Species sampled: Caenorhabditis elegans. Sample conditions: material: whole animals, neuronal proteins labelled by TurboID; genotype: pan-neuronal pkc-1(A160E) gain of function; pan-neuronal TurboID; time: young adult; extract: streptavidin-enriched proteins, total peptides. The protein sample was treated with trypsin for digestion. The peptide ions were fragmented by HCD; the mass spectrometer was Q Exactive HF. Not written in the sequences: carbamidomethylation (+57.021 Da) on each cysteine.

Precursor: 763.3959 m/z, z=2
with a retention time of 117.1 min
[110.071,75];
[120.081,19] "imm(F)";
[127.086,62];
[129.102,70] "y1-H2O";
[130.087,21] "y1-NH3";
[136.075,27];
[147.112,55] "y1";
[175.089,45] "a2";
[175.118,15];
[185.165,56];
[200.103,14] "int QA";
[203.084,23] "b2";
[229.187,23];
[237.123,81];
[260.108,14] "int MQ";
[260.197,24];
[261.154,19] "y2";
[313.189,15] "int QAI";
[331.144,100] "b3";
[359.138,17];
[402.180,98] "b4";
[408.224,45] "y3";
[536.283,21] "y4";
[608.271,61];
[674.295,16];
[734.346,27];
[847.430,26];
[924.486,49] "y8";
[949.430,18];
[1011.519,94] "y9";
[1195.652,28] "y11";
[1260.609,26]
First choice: AMQAISGFALQFNK, 0.99
Mods: none; Calculated monoisotopic mass: 1524.7759 Da; Error: +0.9 ppm; Backbone bonds with an ion: 9 of 13; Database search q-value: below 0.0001; Species: Caenorhabditis elegans; Observed mass: 1524.777 Da